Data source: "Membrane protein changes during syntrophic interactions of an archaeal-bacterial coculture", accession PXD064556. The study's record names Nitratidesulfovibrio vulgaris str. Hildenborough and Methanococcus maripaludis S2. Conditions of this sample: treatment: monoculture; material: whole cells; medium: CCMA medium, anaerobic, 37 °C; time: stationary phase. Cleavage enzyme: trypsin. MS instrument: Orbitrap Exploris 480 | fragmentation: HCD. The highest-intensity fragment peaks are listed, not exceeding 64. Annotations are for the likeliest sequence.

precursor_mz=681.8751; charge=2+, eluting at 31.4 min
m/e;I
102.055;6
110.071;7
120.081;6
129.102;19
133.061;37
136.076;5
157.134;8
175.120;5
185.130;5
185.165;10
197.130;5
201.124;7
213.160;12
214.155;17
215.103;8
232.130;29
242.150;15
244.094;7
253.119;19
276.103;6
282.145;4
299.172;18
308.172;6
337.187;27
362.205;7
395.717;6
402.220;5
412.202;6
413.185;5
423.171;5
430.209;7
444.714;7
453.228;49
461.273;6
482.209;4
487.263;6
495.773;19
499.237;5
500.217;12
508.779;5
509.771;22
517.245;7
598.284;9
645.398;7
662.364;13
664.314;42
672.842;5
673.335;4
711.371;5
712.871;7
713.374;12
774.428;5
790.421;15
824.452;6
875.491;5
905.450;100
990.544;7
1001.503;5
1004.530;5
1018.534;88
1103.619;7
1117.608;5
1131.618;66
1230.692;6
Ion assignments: y1 at 133.061 | y2 at 232.130 | b3 at 308.172 | b7 at 662.364 | b8 at 790.421 | b8(2+) at 395.717 | b9 at 905.450 | b9(2+) at 453.228 | b10 at 1018.534 | b10(2+) at 509.771 | b11 at 1131.618 | b12 at 1230.692 | y2-NH3 at 215.103 | b9-NH3(2+) at 444.714 | b10-NH3 at 1001.503 | a10 at 990.544 | a11 at 1103.619 | internal LV-CO at 185.165 | internal LV at 213.160 | internal LQ-CO at 214.155 | internal LQ at 242.150 | internal QD at 244.094 | internal GLQ at 299.172 | internal PSGLQD at 598.284 | imm H at 110.071
Candidate peptides:
1) GLHPSGLQDILVN - confident
Modified residues: none
Precursor error: +3.9 ppm
From protein: Large ribosomal subunit protein eL32 (rpl32e, Q6LXD6)
Residues: 69-81
Organism: Methanococcus maripaludis
Measured neutral mass: 1361.736 Da
Order not shown by the fragments: G1-H3, P4-L7